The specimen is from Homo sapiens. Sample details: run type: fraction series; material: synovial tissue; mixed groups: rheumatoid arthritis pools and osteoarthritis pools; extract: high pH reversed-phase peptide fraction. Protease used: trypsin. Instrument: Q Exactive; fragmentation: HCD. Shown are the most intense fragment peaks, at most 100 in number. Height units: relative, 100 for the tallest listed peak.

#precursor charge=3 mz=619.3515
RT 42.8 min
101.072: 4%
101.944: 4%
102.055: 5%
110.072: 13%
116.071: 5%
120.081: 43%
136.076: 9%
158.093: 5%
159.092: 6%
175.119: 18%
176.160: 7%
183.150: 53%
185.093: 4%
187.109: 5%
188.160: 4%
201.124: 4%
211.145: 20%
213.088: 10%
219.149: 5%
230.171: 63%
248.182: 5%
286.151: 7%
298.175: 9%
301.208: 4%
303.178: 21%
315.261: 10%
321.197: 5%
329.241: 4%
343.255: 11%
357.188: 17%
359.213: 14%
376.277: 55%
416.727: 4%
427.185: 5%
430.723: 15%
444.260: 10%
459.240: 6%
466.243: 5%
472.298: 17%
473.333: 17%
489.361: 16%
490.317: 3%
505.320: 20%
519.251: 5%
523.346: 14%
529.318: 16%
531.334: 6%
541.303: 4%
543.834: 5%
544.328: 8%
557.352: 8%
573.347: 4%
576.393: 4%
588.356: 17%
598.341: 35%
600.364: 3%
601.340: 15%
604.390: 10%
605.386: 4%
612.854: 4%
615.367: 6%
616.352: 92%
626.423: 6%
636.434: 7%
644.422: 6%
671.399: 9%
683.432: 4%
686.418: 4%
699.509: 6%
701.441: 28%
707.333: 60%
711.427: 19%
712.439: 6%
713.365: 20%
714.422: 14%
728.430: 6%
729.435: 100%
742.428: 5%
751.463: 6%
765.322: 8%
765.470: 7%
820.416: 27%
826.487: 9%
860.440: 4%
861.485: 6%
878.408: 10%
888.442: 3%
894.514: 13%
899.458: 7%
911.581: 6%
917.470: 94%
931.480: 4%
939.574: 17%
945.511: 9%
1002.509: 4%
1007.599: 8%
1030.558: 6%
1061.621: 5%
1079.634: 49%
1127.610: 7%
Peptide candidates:
1. (tmt)-ELGSLPLPLSTSEQR (0.99)
Modifications: a TMT 6/10/11-plex tag on the N-terminus
Calculated monoisotopic mass: 1855.0254 Da
Cleavages seen: 12 of 14
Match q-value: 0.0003
Protein match: Syntaxin-12 (STX12, Q86Y82)
Residues: 83-97
Protein's organism: Homo sapiens
Order not shown by the fragments: S10-T11, S12-E13
Fragment assignments: [(729.435, "b5"), (917.470, "y8"), (616.352, "b4"), (230.171, "cleaved tag"), (707.333, "y6"), (183.150, "int LP-CO"), (598.341, "b4-H2O"), (701.441, "a5"), (820.416, "y7"), (303.178, "y2"), (211.145, "int LP"), (711.427, "b5-H2O"), (175.119, "y1"), (588.356, "a4"), (939.574, "b7"), (472.298, "b2"), (529.318, "b3"), (359.213, "b1"), (826.487, "b6"), (298.175, "int SLP"), (899.458, "y8-H2O"), (1127.610, "y10"), (286.151, "y2-NH3"), (459.240, "y8²⁺"), (1030.558, "y9"), (911.581, "a7"), (519.251, "y4"), (158.093, "y1-NH3"), (102.055, "imm E"), (201.124, "int SL"), (101.072, "imm Q")]